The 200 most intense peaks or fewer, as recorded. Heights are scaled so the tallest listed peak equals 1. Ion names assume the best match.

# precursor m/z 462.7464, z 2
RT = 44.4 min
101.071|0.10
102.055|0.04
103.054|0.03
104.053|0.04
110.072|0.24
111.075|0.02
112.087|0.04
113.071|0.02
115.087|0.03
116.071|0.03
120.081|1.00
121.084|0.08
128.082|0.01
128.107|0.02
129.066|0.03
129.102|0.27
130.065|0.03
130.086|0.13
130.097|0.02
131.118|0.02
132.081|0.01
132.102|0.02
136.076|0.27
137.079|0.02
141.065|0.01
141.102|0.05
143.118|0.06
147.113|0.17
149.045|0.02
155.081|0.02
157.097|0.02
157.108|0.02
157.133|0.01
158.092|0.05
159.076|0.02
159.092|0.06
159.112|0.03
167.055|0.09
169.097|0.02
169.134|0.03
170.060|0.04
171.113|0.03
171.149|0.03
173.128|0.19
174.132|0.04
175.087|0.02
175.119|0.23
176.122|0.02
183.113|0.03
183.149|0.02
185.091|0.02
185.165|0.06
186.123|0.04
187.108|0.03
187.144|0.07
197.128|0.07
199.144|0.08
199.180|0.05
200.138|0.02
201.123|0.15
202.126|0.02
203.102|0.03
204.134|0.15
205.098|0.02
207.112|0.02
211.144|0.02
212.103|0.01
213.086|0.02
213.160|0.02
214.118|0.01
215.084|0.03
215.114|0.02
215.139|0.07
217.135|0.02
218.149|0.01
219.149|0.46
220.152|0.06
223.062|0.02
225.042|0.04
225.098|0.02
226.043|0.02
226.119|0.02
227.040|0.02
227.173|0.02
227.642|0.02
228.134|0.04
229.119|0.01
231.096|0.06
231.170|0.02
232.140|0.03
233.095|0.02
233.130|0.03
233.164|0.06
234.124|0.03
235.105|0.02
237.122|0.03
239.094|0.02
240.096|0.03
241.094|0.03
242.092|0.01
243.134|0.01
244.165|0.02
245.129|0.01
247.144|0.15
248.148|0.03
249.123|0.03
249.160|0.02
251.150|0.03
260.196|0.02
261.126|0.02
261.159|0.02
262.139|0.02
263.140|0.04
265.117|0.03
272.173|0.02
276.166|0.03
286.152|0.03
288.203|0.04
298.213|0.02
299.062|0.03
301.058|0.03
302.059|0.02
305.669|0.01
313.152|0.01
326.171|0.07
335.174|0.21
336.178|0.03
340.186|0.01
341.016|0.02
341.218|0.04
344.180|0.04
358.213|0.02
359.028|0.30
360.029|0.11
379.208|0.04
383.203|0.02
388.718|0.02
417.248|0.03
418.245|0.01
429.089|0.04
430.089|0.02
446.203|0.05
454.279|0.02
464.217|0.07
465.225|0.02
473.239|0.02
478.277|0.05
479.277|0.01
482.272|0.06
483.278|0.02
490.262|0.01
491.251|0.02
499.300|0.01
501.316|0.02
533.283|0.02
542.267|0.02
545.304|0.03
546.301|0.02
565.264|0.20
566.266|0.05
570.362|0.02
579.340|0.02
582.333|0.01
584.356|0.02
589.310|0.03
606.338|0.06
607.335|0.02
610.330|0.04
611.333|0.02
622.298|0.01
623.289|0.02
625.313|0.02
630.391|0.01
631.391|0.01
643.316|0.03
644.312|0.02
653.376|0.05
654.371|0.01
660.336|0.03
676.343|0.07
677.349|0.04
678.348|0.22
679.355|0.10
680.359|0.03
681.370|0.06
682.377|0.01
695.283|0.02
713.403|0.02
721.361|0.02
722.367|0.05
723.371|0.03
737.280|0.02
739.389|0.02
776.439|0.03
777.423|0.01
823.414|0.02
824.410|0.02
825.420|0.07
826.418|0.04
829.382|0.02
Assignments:
y1 +K: 147.113
y2 +G: 204.134
y3 +M: 335.174
y5 +TE: 565.264
y6 +I: 678.348
y7 +F: 825.420
b2 +VF: 247.144
b6: 721.361
y1-18: 129.102
y1-17: 130.086
y2-18: 186.123
y2-17: 187.108
y4-18: 446.203
y6-18: 660.336
a2: 219.149
int ITE-18: 326.171
int ITE: 344.180
int FITE: 491.251
imm E: 102.055
imm M: 104.053
imm F: 120.081
imm F isotope: 121.084
a2 isotope: 220.152
b2 isotope: 248.148
y3 isotope: 336.178
y5 isotope: 566.266
y6 isotope: 679.355
y6 2nd isotope: 680.359
y7 isotope: 826.418
Ranked matches:
- VFITEMGK	firm, 99%
Modified residues: none; Precursor error: -0.4 ppm; Cleavages seen: 6 of 7; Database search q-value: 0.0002; Species: Drosophila melanogaster; Precursor neutral mass: 923.478 Da; Residues the ladder does not order: T4-E5

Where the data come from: Sample origin: Drosophila melanogaster. Enzyme: trypsin. Acquired on Q Exactive with HCD.